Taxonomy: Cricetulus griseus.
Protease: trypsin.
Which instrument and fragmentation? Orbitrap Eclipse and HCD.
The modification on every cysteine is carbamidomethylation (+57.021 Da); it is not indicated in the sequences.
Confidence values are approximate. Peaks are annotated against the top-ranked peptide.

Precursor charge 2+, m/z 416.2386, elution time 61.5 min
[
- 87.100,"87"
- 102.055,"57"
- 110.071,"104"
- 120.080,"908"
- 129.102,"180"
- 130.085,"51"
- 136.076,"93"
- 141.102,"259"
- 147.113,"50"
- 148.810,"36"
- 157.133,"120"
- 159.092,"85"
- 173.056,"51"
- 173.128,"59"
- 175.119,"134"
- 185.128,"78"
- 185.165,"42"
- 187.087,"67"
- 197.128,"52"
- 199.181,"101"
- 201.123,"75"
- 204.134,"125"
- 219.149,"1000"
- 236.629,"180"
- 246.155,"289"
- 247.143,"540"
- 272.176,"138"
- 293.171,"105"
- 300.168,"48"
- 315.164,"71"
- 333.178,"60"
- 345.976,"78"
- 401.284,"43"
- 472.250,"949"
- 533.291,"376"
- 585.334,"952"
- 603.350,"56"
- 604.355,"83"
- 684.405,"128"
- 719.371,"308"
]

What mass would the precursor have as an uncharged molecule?
830.463 Da = 2 × (m/z − 1.00728).

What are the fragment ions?
102.06  imm. E
120.08  imm. F
175.12  y(1)
219.15  a(2)
236.63  y(4)++
246.16  y(2)
247.14  b(2)
293.17  y(5)++
472.25  y(4)
585.33  y(5)
684.41  y(6)

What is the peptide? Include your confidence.
FVLPEAR, 0.99

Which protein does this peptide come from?
Large subunit GTPase 1 homolog (Lsg1, G3GSI7), residues 82 to 88 (shared; other genes: 2).

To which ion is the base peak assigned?
Identity of m/z 219.149: a(2) - the first 2 residues (FV), charge 1+, minus CO.